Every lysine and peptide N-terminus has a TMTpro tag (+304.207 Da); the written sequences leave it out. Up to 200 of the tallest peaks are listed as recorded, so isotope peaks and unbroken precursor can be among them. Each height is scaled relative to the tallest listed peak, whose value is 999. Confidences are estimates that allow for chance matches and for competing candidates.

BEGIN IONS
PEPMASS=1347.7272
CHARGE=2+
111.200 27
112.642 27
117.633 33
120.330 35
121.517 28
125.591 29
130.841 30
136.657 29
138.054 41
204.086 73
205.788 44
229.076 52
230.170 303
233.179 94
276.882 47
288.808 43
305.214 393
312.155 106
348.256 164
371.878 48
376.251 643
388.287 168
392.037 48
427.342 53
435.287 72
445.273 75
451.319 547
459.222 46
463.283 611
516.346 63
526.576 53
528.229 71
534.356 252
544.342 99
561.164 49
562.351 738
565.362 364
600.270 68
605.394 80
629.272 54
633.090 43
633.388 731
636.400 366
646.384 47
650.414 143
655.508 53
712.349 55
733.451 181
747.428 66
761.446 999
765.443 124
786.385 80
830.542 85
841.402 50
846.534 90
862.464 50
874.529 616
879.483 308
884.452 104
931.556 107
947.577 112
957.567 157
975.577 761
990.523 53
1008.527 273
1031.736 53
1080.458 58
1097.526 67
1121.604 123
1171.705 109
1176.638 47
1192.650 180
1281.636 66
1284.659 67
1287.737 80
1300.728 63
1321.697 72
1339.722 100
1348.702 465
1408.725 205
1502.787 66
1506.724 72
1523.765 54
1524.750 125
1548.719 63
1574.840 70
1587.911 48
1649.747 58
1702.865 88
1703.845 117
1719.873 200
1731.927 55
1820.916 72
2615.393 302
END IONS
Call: ASVAQLTPVDSEALENEANK - 0.99
Modifications: only the fixed ones; Calculated mass: 2693.4369 Da; Backbone bonds with an ion: 18 of 19; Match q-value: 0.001; Precursor neutral mass: 2693.440 Da; Peptide ends: one end was not made by the enzyme; Residues the ladder does not order: P8-V9
Annotation: b5+ (761.446), b7+ (975.577), b3+ (562.351), b4+ (633.388), b1+ (376.251), b6+ (874.529), b2+ (463.283), y1+ (451.319), intact tag (305.214), y3+ (636.400), y2+ (565.362), y5+ (879.483), y6+ (1008.527), a3+ (534.356), y10+ (1408.725), y13+ (1719.873), a5+ (733.451), y8+ (1192.650), a1+ (348.256), b7-H2O+ (957.567), y4+ (765.443), y7+ (1121.604), a7+ (947.577), b9+ (1171.705), internal-PVD (312.155), b3-H2O+ (544.342), a6+ (846.534), a4+ (605.394), b2-H2O+ (445.273), y9+ (1321.697), y11-NH3+ (1506.724), y14+ (1820.916), a2+ (435.287), internal-PVDSE (528.229), y4-H2O+ (747.428), b12+ (1502.787), y6-H2O+ (990.523), y5-NH3+ (862.464)

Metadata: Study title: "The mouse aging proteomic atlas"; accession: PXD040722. The origin of the sample is Mus musculus. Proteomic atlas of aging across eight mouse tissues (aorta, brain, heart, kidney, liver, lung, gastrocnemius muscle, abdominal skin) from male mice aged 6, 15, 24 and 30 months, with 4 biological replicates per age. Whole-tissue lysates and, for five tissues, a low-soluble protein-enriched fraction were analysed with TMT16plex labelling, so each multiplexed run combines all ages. Tissue pulverised in liquid nitrogen; whole-tissue lysate in Laemmli buffer or low-soluble fraction after SDS/water washes; S-Trap trypsin digestion, TMT16plex labelling, high-pH RP fractionation; nano-LC C18 on Orbitrap Fusion Lumos, positive DDA. Recorded for this sample: strain: C57BL/6J; genotype: wild type; mixed in run: ages 6, 15, 24 and 30 months. The peptides result from digestion with trypsin. The instrument was Orbitrap Fusion Lumos.